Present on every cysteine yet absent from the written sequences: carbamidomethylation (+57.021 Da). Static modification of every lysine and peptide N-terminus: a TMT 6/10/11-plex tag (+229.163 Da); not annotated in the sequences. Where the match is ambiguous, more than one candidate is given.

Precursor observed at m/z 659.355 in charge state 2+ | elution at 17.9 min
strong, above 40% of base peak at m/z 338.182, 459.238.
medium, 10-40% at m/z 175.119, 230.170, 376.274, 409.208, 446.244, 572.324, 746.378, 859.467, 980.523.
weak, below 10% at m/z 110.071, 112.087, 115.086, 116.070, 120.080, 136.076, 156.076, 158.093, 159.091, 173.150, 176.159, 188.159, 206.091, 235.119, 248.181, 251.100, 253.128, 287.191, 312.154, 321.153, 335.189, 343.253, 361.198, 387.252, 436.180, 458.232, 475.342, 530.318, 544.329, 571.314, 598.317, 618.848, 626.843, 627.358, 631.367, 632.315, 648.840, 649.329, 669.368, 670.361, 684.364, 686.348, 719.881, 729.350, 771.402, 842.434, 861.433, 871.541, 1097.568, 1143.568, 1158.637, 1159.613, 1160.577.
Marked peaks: 112.087 -> Imm-R-NH3; 136.076 -> Imm-Y; 158.093 -> y1-NH3; 175.119 -> y1; 230.170 -> intact tag; 287.191 -> b1; 312.154 -> internal-PVD; 321.153 -> y2-NH3; 338.182 -> y2; 409.208 -> internal-PPVD; 436.180 -> y3-NH3; 459.238 -> b3; 544.329 -> a4; 572.324 -> b4; 649.329 -> y5; 669.368 -> b5; 729.350 -> y6-NH3; 746.378 -> y6; 842.434 -> y7-NH3; 859.467 -> y7; 980.523 -> b8
Possible sequences: {"GGDIPPVDYR": 0.99}
Modifications: only the fixed ones; Formula: C56[13C]4H93N14[15N]O18; Monoisotopic mass: 1316.6928 Da; Intensity explained: 63%; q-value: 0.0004

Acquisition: The sample was prepared from Gallus gallus. The sample: strain: specific-pathogen-free chicken; material: bursa of Fabricius; fraction: 5. The proteins were cleaved with trypsin. Mass spectrometer: Q Exactive Plus. Fragmentation method: HCD.